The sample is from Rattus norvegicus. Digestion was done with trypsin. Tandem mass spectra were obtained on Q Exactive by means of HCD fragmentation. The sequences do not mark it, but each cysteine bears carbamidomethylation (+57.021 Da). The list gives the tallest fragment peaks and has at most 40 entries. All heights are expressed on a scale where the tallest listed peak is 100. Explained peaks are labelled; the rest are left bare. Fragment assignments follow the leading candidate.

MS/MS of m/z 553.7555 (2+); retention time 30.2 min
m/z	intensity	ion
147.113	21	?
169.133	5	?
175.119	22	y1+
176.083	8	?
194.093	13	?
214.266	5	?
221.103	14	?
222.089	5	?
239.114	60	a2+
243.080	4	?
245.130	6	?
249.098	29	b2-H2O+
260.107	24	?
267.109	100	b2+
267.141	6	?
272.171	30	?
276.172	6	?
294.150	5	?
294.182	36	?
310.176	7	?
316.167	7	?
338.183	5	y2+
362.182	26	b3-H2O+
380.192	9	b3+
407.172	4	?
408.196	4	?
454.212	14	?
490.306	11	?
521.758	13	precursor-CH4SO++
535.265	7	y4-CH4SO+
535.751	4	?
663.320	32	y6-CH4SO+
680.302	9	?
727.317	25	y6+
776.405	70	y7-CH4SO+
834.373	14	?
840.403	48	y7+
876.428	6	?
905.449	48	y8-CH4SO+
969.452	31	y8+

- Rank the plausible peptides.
  HELGANM[Oxidation]YR, 99%

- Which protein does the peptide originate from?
  Choline dehydrogenase, mitochondrial (Chdh, Q6UPE0), residues 178 to 186; it is shared, with other genes numbering 1.